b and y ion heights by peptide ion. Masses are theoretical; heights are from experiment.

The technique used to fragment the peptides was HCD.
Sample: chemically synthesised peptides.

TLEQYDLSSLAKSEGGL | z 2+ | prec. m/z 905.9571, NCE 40
132.1019 (I=0.21) "y1"
189.1234 (I=0.08) "y2"
215.1390 (I=1.00) "b2"
246.1448 (I=0.08) "y3"
344.1816 (I=0.23) "b3"
462.2195 (I=0.11) "y5"
472.2402 (I=0.06) "b4"
590.3144 (I=0.50) "y6"
661.3515 (I=0.30) "y7"
774.4356 (I=0.07) "y8"
861.4677 (I=0.08) "y9"
948.4996 (I=0.10) "y10"
1176.6107 (I=0.04) "y12"

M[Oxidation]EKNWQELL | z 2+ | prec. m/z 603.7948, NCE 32
132.1019 (I=0.53) "y1"
245.1860 (I=0.89) "y2"
277.0853 (I=0.25) "b2"
353.1549 (I=0.21) "b5^2+"
374.2286 (I=0.05) "y3"
405.1802 (I=0.14) "b3"
417.1842 (I=0.64) "b6^2+"
481.7055 (I=0.49) "b7^2+"
519.2231 (I=0.35) "b4"
538.2475 (I=0.04) "b8^2+"
705.3025 (I=0.45) "b5"
833.3610 (I=0.47) "b6"
930.5043 (I=0.05) "y7"
962.4036 (I=1.00) "b7"
1075.4877 (I=0.05) "b8"

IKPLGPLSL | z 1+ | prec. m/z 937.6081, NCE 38
219.1339 (I=0.41) "y2"
242.1863 (I=0.22) "b2"
332.2180 (I=0.16) "y3"
339.2391 (I=0.36) "b3"
429.2708 (I=0.76) "y4"
486.2922 (I=0.56) "y5"
696.4291 (I=1.00) "y7"
824.5240 (I=0.20) "y8"

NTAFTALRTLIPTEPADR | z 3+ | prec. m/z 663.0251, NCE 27
175.1190 (I=0.09) "y1"
216.0979 (I=0.35) "b2"
287.1350 (I=0.11) "b3"
393.1931 (I=0.60) "y7^2+"
449.7351 (I=0.05) "y8^2+"
458.2358 (I=0.17) "y4"
488.7642 (I=0.09) "b9^2+"
587.2784 (I=0.05) "y5"
634.8515 (I=0.05) "y11^2+"
688.3260 (I=0.05) "y6"
691.3936 (I=0.18) "y12^2+"
726.9121 (I=0.15) "y13^2+"
777.4359 (I=0.37) "y14^2+"
785.3788 (I=1.00) "y7"
850.9702 (I=0.61) "y15^2+"
886.4887 (I=0.57) "y16^2+"
898.4629 (I=0.11) "y8"
976.5211 (I=0.07) "b9"
1089.6051 (I=0.16) "b10"
1202.6892 (I=0.21) "b11"

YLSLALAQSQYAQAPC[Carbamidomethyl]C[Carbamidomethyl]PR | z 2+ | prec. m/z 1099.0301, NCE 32
175.1190 (I=0.03) "y1"
272.1717 (I=0.19) "y2"
277.1547 (I=0.12) "b2"
364.1867 (I=0.13) "b3"
432.2024 (I=0.03) "y3"
548.3079 (I=0.11) "b5"
661.3920 (I=0.02) "b6"
689.2858 (I=1.00) "y5"
760.3229 (I=0.50) "y6"
888.3815 (I=0.20) "y7"
959.4186 (I=0.30) "y8"
1122.4819 (I=0.30) "y9"
1250.5405 (I=0.18) "y10"
1337.5725 (I=0.43) "y11"
1465.6311 (I=0.37) "y12"
1536.6682 (I=0.41) "y13"
1649.7523 (I=0.19) "y14"
1720.7894 (I=0.09) "y15"
1920.9055 (I=0.02) "y17"

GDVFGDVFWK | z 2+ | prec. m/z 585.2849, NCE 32
147.1128 (I=0.16) "y1"
173.0557 (I=0.10) "b2"
272.1241 (I=0.45) "b3"
333.1921 (I=0.40) "y2"
419.1925 (I=0.14) "b4"
449.7265 (I=0.05) "y7^2+"
480.2605 (I=0.28) "y3"
579.3289 (I=0.21) "y4"
694.3559 (I=0.10) "y5"
751.3774 (I=0.91) "y6"
898.4457 (I=1.00) "y7"
997.5142 (I=0.09) "y8"